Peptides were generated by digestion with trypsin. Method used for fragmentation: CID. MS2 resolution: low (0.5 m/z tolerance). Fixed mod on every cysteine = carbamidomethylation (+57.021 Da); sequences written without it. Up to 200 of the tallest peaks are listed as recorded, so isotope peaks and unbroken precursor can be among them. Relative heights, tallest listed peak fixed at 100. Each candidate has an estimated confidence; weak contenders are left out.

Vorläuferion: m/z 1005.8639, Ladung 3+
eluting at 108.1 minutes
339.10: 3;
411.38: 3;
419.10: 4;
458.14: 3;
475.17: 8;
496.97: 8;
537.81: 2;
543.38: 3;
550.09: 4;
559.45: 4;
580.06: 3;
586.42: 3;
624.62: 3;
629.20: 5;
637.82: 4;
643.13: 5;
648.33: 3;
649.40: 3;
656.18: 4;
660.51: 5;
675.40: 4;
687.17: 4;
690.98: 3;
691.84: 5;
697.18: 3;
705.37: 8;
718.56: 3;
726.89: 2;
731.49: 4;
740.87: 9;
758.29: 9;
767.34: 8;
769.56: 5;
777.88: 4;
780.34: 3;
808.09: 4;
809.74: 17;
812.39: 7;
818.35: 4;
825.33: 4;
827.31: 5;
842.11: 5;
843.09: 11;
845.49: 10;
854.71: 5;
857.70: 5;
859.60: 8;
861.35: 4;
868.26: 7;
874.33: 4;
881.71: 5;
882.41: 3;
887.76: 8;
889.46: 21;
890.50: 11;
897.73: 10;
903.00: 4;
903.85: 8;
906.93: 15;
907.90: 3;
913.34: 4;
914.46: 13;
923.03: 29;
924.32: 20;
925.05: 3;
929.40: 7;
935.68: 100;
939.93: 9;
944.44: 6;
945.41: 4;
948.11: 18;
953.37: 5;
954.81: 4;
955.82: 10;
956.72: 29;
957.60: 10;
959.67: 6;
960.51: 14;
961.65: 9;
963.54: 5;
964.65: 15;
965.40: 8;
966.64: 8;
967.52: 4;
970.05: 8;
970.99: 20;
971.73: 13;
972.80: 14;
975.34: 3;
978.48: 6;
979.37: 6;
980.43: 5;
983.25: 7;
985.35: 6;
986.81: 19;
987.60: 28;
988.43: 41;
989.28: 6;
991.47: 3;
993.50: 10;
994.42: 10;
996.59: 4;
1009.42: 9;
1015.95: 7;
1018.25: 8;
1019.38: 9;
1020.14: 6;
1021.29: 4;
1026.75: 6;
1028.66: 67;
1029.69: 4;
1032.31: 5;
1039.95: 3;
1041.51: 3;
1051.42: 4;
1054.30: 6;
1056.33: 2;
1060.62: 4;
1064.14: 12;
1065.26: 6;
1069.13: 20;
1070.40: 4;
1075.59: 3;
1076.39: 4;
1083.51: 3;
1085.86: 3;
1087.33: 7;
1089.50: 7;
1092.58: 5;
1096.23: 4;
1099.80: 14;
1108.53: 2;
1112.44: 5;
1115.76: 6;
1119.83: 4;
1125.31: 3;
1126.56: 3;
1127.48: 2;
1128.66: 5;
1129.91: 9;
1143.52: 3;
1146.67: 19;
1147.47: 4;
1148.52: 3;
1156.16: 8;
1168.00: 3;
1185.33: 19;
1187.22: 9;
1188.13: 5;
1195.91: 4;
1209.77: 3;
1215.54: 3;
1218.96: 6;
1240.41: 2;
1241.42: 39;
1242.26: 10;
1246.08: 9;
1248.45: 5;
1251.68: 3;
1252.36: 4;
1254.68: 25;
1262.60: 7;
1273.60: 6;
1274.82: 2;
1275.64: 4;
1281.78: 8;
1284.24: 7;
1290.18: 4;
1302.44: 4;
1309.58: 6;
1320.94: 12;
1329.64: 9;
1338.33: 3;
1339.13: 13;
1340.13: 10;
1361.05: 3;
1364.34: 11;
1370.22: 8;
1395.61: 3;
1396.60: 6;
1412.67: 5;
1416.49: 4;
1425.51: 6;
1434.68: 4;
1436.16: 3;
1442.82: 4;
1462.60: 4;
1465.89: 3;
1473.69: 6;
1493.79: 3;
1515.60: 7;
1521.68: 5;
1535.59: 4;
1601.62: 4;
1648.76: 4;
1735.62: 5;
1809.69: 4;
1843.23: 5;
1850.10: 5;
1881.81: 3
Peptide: (-17.03)-QAGVPVIGLAAGEPDFDTPAVIAEAGINAIR
Reliability: 90%
Modifications: cyclisation to pyroglutamate on the N-terminus
Error: -0.5 ppm
Explained intensity: 25%
Cleavages seen: 13 of 30
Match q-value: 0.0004
Ion assignments:
586.42 y5
914.46 y9
1126.56 y11
935.68 y18(2+)
1028.66 y20(2+)
1064.14 y21(2+)
1099.80 y22(2+)
1156.16 y23(2+)
1241.42 y25(2+)
1339.13 y27(2+)
339.10 b4
648.33 b7
705.37 b8
818.35 b9
889.46 b10
960.51 b11
1146.67 b13
1187.22 b25(2+)
1329.64 b28(2+)
1281.78 y26-H2O(2+)
890.50 b10+i
961.65 b11+i
1127.48 y11+i